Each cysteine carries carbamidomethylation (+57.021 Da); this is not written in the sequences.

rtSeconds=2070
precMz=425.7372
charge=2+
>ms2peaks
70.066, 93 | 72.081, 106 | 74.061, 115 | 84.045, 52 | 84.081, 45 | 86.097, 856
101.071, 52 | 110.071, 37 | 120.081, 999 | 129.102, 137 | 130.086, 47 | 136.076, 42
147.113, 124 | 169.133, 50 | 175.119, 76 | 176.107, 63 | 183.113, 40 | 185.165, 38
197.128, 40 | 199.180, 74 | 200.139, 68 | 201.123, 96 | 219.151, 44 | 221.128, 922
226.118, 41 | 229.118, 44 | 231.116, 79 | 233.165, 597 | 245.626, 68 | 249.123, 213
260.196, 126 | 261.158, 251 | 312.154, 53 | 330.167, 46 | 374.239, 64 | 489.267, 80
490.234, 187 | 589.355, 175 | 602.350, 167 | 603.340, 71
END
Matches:
1. TFLDLNK (99%)
Bonds covered: 5 of 6 | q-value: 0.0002 | Protein match: Serine/threonine-protein phosphatase 5 (PSYICH_LOCUS11045, A0A9P0D7Q7) | Residues: 403-409 | Measured neutral mass: 849.460 Da | Residues the ladder does not order: T1-F2
Peak annotations: y1 at 147.11 | y2 at 261.16 | y3 at 374.24 | y4 at 489.27 | y5 at 602.35 | b2 at 249.12 | y1-H2O at 129.10 | y1-NH3 at 130.09 | b2-H2O at 231.12 | a1 at 74.06 | a2 at 221.13 | int(LD-CO) at 201.12 | int(LD) at 229.12 | imm K-NH3 at 84.08 | imm L/I at 86.10 | imm F at 120.08

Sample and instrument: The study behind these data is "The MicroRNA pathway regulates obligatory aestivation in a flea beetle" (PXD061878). The biological material was derived from Psylliodes chrysocephalus. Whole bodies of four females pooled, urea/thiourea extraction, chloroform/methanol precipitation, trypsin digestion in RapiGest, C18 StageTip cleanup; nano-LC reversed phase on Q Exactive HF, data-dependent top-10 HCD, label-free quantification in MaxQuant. Digestion protease: trypsin. Tandem mass spectra were obtained by HCD.